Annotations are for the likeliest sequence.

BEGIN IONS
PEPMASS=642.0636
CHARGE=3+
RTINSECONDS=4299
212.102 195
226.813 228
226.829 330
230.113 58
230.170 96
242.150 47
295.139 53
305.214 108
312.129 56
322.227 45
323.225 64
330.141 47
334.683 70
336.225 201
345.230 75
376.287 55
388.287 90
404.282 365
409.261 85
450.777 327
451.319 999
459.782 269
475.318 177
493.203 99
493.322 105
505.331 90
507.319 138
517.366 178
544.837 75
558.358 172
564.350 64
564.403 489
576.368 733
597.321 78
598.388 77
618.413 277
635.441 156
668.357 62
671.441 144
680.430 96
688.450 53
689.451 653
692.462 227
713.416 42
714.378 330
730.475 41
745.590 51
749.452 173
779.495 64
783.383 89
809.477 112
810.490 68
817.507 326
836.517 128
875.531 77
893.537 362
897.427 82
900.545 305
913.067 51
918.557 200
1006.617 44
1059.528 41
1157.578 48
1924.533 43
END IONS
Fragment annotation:
m/z 451.32: y1
m/z 564.40: y2
m/z 635.44: y3
m/z 692.46: y4
m/z 779.50: y5
m/z 836.52: y6
m/z 893.54: y7
m/z 1006.62: y8
m/z 404.28: b1
m/z 475.32: b2
m/z 576.37: b3
m/z 689.45: b4
m/z 817.51: b5
m/z 918.56: b6
m/z 618.41: y3-NH3
m/z 875.53: y7-H2O
m/z 558.36: b3-H2O
m/z 671.44: b4-H2O
m/z 900.55: b6-H2O
m/z 376.29: a1
m/z 212.10: int(QT-H2O)
m/z 230.11: int(QT)
m/z 242.15: int(IQ)
m/z 305.21: tag ion
Putative IDs:
1. (+304.21)-VATIQTLGGSGALK(+304.21) - almost certain, 99%
Formula: C73[13C]14H152N18[15N]4O25
Monoisotopic mass: 1923.1650 Da
Precursor error: +2.1 ppm
Share of listed intensity explained: 60%
Bond coverage: 13 of 13
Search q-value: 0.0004
Measured neutral mass: 1923.169 Da

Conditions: Peptides were produced with trypsin as the protease. Data were collected on Orbitrap Fusion Lumos.